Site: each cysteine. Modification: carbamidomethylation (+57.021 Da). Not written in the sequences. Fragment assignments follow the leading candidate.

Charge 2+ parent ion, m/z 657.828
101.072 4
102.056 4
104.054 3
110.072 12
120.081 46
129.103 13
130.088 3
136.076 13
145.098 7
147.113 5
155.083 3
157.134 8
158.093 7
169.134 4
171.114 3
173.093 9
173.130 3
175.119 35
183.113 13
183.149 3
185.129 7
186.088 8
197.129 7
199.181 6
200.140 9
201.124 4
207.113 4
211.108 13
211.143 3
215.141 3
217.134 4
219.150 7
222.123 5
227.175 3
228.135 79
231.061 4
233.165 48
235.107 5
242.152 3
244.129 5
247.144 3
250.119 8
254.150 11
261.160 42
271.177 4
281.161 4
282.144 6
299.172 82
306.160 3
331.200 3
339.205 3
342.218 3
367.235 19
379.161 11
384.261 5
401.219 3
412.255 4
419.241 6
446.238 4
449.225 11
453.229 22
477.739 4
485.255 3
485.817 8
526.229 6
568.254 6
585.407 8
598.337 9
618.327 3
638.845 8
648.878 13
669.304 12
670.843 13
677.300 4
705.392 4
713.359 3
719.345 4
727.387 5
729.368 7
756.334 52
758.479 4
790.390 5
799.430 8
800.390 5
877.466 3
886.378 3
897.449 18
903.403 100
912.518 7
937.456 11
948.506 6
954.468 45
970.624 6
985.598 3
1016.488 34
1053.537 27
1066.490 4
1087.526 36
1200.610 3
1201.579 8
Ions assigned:
- y7, 903.40
- b3, 299.17
- b2, 228.14
- y6, 756.33
- internal LF-CO, 233.17
- F immonium, 120.08
- internal LF, 261.16
- y9, 1087.53
- y1, 175.12
- y8, 1016.49
- y3, 453.23
- b2-NH3, 211.11
- y5, 669.30
- a2, 200.14
- internal NA, 186.09
- internal AL-CO, 157.13
- y10, 1201.58
- y1-NH3, 158.09
- internal AL, 185.13
- b3-NH3, 282.14
- y4, 568.25
- a4, 384.26
- internal FS, 235.11
- b4, 412.26
- a3, 271.18
- b3-H2O, 281.16
- internal NALF, 446.24
- internal FS-CO, 207.11
- y2, 306.16
- M immonium, 104.05
- y7-NH3, 886.38
Peptide call: LNALFSTDFMR (confidence 0.99)
Formula: C59H91N15O17S; Bonds covered: 10 of 10; Source protein: CYTH domain-containing protein (GPY51_09280, A0A6L9JLL0); Protein positions: 116-126; Order taken from the database: none

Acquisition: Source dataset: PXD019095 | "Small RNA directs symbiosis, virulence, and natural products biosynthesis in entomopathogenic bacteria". In terms of species, the sample is from Photorhabdus laumondii. The study examines how the Hfq-dependent small RNA ArcZ controls specialized metabolite production in entomopathogenic bacteria by base-pairing with the mRNA of the repressor HexA. Label-free proteomics of bacterial cell pellets was used alongside transcriptomics to describe the regulon. The peptides come from proteins digested with trypsin. These spectra were measured on Q Exactive.